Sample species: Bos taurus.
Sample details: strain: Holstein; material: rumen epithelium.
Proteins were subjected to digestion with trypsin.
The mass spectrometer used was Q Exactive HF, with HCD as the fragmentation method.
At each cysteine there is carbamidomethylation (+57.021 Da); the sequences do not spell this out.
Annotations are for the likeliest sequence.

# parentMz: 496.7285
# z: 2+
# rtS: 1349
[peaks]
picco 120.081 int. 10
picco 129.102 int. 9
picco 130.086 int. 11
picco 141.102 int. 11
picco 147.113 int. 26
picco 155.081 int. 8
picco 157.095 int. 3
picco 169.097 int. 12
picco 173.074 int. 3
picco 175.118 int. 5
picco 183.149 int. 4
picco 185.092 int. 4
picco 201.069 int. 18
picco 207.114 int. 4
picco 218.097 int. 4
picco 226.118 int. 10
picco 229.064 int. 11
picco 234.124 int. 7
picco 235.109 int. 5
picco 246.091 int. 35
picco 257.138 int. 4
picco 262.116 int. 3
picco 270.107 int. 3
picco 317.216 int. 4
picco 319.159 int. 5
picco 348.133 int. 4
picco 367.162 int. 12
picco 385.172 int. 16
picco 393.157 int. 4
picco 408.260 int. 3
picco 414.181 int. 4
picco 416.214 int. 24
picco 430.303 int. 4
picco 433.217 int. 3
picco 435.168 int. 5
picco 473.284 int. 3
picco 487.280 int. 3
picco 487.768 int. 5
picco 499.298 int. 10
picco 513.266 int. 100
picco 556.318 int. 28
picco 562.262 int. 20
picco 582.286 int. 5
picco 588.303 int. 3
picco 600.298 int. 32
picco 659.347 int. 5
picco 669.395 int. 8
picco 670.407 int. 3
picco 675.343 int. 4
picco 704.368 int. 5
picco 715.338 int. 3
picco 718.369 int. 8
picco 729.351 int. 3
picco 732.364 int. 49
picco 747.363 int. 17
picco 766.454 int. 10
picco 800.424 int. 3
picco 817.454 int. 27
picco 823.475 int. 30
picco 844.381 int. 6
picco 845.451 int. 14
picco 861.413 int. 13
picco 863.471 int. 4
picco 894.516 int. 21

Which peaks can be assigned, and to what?
y_5	513.266
b_2	246.091
y_6	600.298
y_1	147.113
y_4	416.214
y_7	747.363
y_8	861.413
PPGD internal	367.162
b_2-NH3	229.064
y_1-NH3	130.086
imm F	120.081
y_1-H2O	129.102
PG internal	155.081
y_8-NH3	844.381
y_3	319.159
FS internal	235.109
y_6-H2O	582.286
b_3	393.157
a_2	218.097
y_5^2	257.138
SP internal	185.092
FS-CO internal	207.114
SP-CO internal	157.095
y_7-H2O	729.351
PGD internal	270.107

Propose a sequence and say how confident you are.
MNFSPPGDK (high)

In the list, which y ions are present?
y1, y3, y4, y5, y6, y7 and y8.

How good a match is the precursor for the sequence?
By calculation the m/z is 496.7289, which means an error of -0.9 ppm.